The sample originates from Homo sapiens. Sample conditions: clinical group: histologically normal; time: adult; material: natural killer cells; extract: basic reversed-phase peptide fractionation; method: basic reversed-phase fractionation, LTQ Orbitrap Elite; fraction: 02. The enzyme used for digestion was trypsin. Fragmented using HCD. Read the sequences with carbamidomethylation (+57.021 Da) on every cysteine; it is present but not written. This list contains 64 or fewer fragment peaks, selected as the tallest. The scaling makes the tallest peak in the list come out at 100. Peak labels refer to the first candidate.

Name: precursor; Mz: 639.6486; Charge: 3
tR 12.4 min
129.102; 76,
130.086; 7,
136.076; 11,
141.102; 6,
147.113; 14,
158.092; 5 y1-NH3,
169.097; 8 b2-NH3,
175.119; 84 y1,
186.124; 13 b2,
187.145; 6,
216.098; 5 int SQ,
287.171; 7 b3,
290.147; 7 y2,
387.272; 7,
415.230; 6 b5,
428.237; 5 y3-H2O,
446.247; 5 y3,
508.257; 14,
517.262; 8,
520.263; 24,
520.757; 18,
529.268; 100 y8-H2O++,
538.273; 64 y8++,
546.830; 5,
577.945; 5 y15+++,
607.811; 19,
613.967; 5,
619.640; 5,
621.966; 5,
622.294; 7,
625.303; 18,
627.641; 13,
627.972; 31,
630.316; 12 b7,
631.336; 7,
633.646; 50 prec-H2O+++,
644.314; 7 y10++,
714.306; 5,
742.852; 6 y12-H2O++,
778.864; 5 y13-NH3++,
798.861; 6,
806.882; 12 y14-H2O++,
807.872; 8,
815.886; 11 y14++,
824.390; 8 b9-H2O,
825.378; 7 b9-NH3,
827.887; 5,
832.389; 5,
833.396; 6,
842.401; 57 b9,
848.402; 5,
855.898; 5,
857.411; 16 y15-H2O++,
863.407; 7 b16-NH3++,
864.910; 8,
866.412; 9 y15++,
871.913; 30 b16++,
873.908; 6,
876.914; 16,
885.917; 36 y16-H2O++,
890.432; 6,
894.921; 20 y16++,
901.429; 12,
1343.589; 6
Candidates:
1. KGTGASQPDPNRFDRDR (secure, 99%)
Formula: C78H125N29O28; Theoretical neutral mass: 1915.9249 Da; Intensity explained: 60%; Cleavages seen: 9 of 16; Source protein: Transient receptor potential cation channel subfamily V member 2 (TRPV2, Q9Y5S1); Residues: 62-78; Species: Homo sapiens; Observed mass: 1915.924 Da